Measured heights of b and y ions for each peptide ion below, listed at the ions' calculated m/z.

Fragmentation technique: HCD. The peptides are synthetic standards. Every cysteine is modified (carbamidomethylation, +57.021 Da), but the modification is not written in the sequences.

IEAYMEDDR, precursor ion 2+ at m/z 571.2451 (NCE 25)
175.119	65	y1+
243.134	673	b2+
290.146	76	y2+
314.171	246	b3+
333.132	11	y5++
405.173	44	y3+
414.663	24	y6++
450.182	20	y7++
477.234	44	b4+
514.703	19	y8++
534.215	145	y4+
608.275	13	b5+
665.256	337	y5+
737.317	5	b6+
828.319	328	y6+
852.344	5	b7+
899.356	999	y7+
1028.399	203	y8+

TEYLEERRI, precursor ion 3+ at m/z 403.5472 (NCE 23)
132.102	2	y1+
222.656	10	y3++
231.098	107	b2+
287.177	44	y4++
288.203	1	y2+
351.698	24	y5++
394.161	8	b3+
408.240	79	y6++
444.304	7	y3+
489.772	999	y7++
554.293	360	y8++
702.389	2	y5+

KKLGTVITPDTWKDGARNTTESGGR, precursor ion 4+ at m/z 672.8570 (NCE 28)
129.102	639	b2++
175.119	114	y1+
257.197	161	b2+
314.213	45	b6++
370.281	120	b3+
421.279	106	b8++
512.250	79	y14+++
528.350	42	b5+
545.933	335	y15+++
553.271	225	y11++
610.784	325	y12++
616.626	832	y17+++
627.419	114	b6+
650.308	361	y18+++
674.832	370	y13++
688.003	129	y19+++
721.026	113	y20+++
740.503	92	b7+
767.871	223	y14++
773.716	146	y22+++
811.410	384	y23+++
818.395	198	y15++
841.551	129	b8+
854.109	278	y24+++
875.909	125	y16++
924.435	999	y17++
974.959	366	y18++
1031.501	269	y19++
1053.630	67	b10+

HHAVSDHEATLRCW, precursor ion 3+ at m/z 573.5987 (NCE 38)
138.066	45	b2++
205.097	446	y1+
223.119	7	b4++
275.125	999	b2+
324.148	282	b6++
346.162	132	b3+
365.128	235	y2+
392.678	270	b7++
445.231	92	b4+
457.199	112	b8++
492.718	48	b9++
521.229	129	y3+
532.263	22	b5+
536.753	143	y8++
594.267	38	y9++
634.313	129	y4+
637.783	46	y10++
647.290	453	b6+
687.317	27	y11++
722.836	51	y12++
735.361	303	y5+
784.349	15	b7+
791.365	48	y13++
806.398	721	y6+
935.440	435	y7+
1072.499	116	y8+
1187.526	45	y9+
1274.558	83	y10+
1373.627	43	y11+
1444.664	21	y12+

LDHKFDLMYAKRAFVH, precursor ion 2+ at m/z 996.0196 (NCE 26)
156.077	414	y1+
366.177	181	b3+
494.272	173	b4+
629.352	122	y5+
641.341	140	b5+
756.367	133	b6+
813.435	176	y13++
828.484	114	y7+
868.951	71	b14++
869.452	155	b7+
881.964	999	y14++
991.547	93	y8+
1000.492	69	b8+
1122.588	150	y9+
1235.672	232	y10+
1350.699	121	y11+
1497.767	196	y12+

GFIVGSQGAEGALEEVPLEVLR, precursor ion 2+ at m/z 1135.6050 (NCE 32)
175.119	124	y1+
205.097	84	b2+
288.203	119	y2+
318.181	446	b3+
387.271	138	y3+
417.250	62	b4+
474.271	42	b5+
516.314	57	y4+
689.362	34	b7+
726.451	999	y6+
817.420	38	b9+
825.519	230	y7+
946.463	44	b10+
954.562	191	y8+
1083.604	190	y9+
1196.688	201	y10+
1267.726	104	y11+
1324.747	303	y12+
1453.790	155	y13+
1524.827	64	y14+
1581.848	215	y15+
1853.960	57	y18+